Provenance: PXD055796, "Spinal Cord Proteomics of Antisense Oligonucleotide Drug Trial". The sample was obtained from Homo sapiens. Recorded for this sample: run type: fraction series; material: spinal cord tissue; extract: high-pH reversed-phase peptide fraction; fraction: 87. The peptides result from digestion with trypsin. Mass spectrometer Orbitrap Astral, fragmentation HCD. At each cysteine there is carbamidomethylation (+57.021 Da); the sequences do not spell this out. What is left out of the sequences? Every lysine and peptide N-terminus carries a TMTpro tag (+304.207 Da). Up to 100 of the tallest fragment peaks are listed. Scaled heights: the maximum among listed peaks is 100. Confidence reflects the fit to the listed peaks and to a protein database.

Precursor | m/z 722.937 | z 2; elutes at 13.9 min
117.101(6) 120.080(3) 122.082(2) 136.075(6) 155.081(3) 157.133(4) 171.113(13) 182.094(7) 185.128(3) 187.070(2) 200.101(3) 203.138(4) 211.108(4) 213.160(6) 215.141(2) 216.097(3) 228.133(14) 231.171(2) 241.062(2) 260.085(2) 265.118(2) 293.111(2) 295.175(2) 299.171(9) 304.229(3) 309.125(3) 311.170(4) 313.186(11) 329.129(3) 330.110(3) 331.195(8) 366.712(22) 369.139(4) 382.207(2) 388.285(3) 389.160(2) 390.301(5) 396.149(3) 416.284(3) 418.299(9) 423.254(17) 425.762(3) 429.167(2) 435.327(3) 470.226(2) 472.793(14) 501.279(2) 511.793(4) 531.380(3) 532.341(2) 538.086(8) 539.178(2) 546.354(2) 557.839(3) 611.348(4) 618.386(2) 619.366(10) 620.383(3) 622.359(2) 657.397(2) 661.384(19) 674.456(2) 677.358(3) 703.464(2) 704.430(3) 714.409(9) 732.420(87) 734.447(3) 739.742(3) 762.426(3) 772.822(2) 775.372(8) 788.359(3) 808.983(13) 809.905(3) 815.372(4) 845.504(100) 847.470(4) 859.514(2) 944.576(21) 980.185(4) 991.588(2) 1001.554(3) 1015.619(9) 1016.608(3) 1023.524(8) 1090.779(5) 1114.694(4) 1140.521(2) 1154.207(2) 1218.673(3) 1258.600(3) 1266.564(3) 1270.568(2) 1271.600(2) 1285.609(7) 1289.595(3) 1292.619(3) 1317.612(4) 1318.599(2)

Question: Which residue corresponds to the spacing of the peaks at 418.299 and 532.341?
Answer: The spacing comes out at 114.042. That corresponds to asparagine (N), residue mass 114.043.

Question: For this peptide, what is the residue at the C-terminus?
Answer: L/I, leucine or isoleucine.

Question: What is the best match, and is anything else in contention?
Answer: INEAIVAVQAI (confidence 0.99)

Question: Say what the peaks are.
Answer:
mz,ion
203.138,y2
331.195,y3
418.299,b1
532.341,b2
661.384,b3
732.420,b4
845.504,b5
944.576,b6
1015.619,b7
1114.694,b8
185.128,y2-18
313.186,y3-18
714.409,b4-18
390.301,a1
704.430,a4
171.113,internal-VA
200.101,internal-QA
213.160,internal-IV
228.133,internal-VQ
299.171,internal-AVQ

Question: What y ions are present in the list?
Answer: y2 and y3.

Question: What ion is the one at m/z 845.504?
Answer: Peak m/z 845.504 -> b5: the first 5 residues (INEAI), charge 1+.

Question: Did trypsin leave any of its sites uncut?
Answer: The peptide contains none.

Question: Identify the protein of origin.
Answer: RNA transcription, translation and transport factor protein (RTRAF, Q9Y224), residues 219 to 229.